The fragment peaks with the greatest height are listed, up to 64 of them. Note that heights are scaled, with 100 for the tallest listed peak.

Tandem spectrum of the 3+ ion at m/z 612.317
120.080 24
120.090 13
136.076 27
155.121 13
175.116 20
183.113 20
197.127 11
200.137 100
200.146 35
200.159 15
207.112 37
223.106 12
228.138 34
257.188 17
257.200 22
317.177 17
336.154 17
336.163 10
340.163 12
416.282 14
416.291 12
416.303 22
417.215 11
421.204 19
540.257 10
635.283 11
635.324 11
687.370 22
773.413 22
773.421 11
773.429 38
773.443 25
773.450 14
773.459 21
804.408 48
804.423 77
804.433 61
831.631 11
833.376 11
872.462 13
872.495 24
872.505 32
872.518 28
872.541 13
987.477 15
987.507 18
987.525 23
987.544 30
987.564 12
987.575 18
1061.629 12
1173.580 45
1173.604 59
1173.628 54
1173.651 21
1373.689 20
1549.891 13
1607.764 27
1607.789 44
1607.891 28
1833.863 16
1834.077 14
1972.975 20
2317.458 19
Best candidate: NISFTVWDVGGQDKIR, near certain, 99%
PTMs: none
Molecular formula: C82H127N23O25
Explained intensity: 32%
Bonds covered: 8 of 15
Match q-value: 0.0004
Explained peaks: a2 at 200.137 | y10 at 1173.604 | y14^2+ at 804.408 | y14 at 1607.789 | y7 at 773.429 | b2 at 228.138 | y8 at 872.495 | immonium F at 120.080 | y9 at 987.525 | y12^2+ at 687.370 | y3 at 416.303 | y12 at 1373.689 | y1 at 175.116 | int. SFT at 336.154

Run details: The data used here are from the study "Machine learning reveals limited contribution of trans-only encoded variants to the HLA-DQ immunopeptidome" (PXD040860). The sample was obtained from Homo sapiens. The sample: run type: fraction series; strain: IHW09060; material: HLA-homozygous B lymphoblastoid cells; medium: RPMI with 15% fetal bovine serum and sodium pyruvate; extract: HLA-DQ-bound peptides (SPVL3 antibody affinity eluate); fraction: RP-HPLC fraction 23. Digestion: none; peptides measured without protease treatment. The mass spectrometer used for acquisition was TripleTOF 5600.